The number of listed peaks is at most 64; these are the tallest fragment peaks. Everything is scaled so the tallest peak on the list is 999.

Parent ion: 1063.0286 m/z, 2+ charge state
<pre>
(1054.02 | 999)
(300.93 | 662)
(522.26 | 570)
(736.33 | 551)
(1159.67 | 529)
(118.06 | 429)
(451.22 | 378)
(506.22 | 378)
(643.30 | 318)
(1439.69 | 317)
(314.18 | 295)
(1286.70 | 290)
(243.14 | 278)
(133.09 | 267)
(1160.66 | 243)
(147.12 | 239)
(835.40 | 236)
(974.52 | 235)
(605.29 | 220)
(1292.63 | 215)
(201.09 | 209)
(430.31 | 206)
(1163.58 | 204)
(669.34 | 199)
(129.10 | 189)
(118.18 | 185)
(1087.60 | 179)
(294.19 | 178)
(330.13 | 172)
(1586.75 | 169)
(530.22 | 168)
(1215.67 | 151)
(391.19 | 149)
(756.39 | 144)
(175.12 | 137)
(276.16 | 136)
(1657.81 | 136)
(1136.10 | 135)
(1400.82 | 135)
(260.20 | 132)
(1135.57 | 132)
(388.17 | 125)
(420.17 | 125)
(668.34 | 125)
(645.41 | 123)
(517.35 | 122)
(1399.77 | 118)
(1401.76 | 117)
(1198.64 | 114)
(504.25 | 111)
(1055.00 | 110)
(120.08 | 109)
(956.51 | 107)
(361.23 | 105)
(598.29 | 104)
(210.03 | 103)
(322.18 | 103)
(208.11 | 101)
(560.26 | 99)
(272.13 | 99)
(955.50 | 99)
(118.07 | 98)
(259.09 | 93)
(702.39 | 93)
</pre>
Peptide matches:
* QPIEAFFENTLVMVDDEK (almost certain, 99%)
Modifications: none | Intensity explained: 46% | Bonds covered: 12 of 17 | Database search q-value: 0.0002 | Protein: Glycine--tRNA ligase beta subunit (glyS, A0A1D2LCX4) | Residues: 643-660 | Organism: Brochothrix thermosphacta | Observed mass: 2124.043 Da | Order not shown by the fragments: Q1-E4, N9-L11
Peak assignments:
- Imm-F, 120.08
- y1-H2O, 129.10
- y1, 147.12
- b2-H2O, 208.11
- y2, 276.16
- int(IEA), 314.18
- b3-NH3, 322.18
- int(VDD), 330.13
- y3, 391.19
- b4-NH3, 451.22
- y4, 506.22
- b5-NH3, 522.26
- y5, 605.29
- b6-H2O, 668.34
- b6-NH3, 669.34
- y6, 736.33
- y7, 835.40
- p-H2O^2, 1054.02
- y10, 1163.58
- y11, 1292.63
- y12, 1439.69
- y13, 1586.75
- y14, 1657.81

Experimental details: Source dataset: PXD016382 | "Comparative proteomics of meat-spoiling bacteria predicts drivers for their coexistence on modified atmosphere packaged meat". The sample: material: bacterial cells; medium: meat simulation medium; time: exponential growth phase. Digestion was done with trypsin. The measurements used Q Exactive HF-X as the mass spectrometer and HCD for fragmentation.